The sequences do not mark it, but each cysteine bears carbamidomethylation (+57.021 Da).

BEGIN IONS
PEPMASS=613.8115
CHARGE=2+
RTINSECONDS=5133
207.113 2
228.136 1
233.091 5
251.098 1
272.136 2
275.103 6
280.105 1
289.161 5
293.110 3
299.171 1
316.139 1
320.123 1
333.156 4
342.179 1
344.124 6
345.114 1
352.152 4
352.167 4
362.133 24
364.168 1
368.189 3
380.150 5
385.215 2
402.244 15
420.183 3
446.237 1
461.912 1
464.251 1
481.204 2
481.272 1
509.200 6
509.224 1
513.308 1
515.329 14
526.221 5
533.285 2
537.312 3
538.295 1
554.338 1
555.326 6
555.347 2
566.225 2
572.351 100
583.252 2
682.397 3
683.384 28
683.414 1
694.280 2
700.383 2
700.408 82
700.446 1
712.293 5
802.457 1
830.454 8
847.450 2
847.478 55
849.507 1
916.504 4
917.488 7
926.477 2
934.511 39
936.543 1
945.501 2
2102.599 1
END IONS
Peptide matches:
1. (+42.01)-SYSFQGLLNR, 99%
Mods: acetylation on the N-terminus; Molecular formula: C55H83N15O17; Monoisotopic mass: 1225.6091 Da; Bond coverage: 7 of 9; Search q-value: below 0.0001; Protein's organism: Schizosaccharomyces pombe; Neutral mass: 1225.608 Da
Peak labels: 228.136 internal LN | 272.136 y2-17 | 275.103 b2-18 | 289.161 y2 | 293.110 b2 | 299.171 internal QGL | 333.156 internal FQG | 352.152 a3 | 362.133 b3-18 | 380.150 b3 | 385.215 y3-17 | 402.244 y3 | 446.237 internal FQGL | 509.200 b4-18 | 515.329 y4 | 555.326 y5-17 | 572.351 y5 | 683.384 y6-17 | 694.280 b6-18 | 700.408 y6 | 712.293 b6 | 830.454 y7-17 | 847.478 y7 | 916.504 y8-18 | 917.488 y8-17 | 934.511 y8

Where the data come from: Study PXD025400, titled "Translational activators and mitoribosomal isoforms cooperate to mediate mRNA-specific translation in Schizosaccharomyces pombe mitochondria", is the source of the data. Sample origin: Schizosaccharomyces pombe 927. Conditions of this sample: material: mitochondria; extract: anti-cMyc immunoprecipitate. The protease here was trypsin. Instrument for these spectra: timsTOF Pro.